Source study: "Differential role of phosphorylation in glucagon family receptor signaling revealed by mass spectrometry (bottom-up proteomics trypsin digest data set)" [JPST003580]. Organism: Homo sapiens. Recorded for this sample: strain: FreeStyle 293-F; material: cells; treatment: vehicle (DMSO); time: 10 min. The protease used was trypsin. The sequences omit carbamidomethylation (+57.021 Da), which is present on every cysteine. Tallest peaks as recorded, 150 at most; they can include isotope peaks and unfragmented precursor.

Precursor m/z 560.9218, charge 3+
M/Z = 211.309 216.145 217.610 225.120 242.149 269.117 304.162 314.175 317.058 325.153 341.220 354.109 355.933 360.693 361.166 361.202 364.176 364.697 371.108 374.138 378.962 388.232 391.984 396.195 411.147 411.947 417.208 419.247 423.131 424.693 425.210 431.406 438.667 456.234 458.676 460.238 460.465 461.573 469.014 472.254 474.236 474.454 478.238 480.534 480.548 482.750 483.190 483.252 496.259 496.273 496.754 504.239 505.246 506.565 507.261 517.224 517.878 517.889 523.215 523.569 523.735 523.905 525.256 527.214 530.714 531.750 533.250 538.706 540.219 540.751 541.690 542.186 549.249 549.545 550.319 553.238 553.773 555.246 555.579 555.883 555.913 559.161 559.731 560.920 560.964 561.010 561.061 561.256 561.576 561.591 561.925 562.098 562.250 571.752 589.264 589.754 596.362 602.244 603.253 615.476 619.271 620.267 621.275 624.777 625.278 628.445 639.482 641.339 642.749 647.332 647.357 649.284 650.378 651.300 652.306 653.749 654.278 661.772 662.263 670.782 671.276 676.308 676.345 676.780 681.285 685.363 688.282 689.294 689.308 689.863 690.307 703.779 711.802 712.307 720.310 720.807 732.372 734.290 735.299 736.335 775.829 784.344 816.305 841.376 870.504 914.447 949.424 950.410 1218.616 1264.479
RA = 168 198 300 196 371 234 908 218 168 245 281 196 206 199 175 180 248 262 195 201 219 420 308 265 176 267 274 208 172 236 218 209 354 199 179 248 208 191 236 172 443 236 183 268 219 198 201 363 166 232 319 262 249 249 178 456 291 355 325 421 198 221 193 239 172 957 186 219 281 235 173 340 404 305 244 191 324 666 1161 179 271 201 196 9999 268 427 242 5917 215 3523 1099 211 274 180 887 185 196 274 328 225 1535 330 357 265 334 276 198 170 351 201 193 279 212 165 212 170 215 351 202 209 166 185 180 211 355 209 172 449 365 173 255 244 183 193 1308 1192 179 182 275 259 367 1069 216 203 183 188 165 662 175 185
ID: IQVLQQQADDAEER with a calcium ion in place of two protons (+37.947 Da); the site is not settled, 30%
Observed mass: 1679.744 Da
Assignments: 560.920 = parent+++, 619.271 = y5, 720.310 = y12++, 720.807 = y12++ isotope, 555.579 = parent-NH3+++ isotope, 784.344 = y13++, 304.162 = y2, 555.246 = parent-NH3+++, 242.149 = b2, 775.829 = y13-NH3++, 661.772 = y11-H2O++, 341.220 = b3, 602.244 = y5-NH3, 555.913 = parent-NH3+++ 2nd isotope, 504.239 = y4, 670.782 = y11++, 662.263 = y11-NH3++, 225.120 = b2-NH3, 712.307 = y12-NH3++ isotope, 711.802 = y12-NH3++, 541.690 = y9-NH3++